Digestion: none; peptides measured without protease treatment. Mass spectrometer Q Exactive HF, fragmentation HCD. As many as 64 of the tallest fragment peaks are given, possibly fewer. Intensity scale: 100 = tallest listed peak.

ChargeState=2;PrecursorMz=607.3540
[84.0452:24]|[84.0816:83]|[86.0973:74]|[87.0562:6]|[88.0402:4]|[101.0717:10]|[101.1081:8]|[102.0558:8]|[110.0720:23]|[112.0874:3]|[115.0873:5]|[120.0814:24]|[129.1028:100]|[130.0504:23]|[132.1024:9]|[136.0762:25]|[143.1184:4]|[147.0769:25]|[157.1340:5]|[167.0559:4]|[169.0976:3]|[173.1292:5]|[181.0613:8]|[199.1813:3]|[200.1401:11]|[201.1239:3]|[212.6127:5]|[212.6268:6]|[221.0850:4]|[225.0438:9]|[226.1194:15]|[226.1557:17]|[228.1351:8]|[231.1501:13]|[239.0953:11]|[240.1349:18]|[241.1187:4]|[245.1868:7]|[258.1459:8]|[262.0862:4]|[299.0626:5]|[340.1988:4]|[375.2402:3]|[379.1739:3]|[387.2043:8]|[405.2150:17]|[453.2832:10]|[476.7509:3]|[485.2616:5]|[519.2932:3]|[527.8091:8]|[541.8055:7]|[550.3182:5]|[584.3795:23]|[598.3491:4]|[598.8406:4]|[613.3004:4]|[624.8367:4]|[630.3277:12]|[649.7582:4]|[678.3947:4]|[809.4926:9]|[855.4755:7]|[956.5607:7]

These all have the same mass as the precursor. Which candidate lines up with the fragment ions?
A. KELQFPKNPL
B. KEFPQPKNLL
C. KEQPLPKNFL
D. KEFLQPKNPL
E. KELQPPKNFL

Result: B, KEFPQPKNLL. Matched fragment ions of the b and y series: 4 for A, 11 for B, 4 for C, 6 for D and 4 for E.

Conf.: 99%
Peak assignments: 84.0452 (Imm-E-H2O) | 84.0816 (Imm-K-NH3) | 86.0973 (Imm-L/I) | 87.0562 (Imm-N) | 101.0717 (Imm-Q) | 101.1081 (a1) | 102.0558 (Imm-E) | 120.0814 (Imm-F) | 132.1024 (y1) | 240.1349 (b2-H2O) | 241.1187 (b2-NH3) | 245.1868 (y2) | 258.1459 (b2) | 340.1988 (internal PKN) | 387.2043 (b3-H2O) | 405.2150 (b3) | 453.2832 (internal PKNL) | 476.7509 (b8-NH3++) | 485.2616 (b8++) | 541.8055 (b9++) | 584.3795 (y5) | 598.3491 (precursor-H2O++) | 598.8406 (precursor-NH3++) | 613.3004 (b5-NH3) | 630.3277 (b5) | 678.3947 (internal PQPKNL) | 809.4926 (y7) | 855.4755 (b7) | 956.5607 (y8)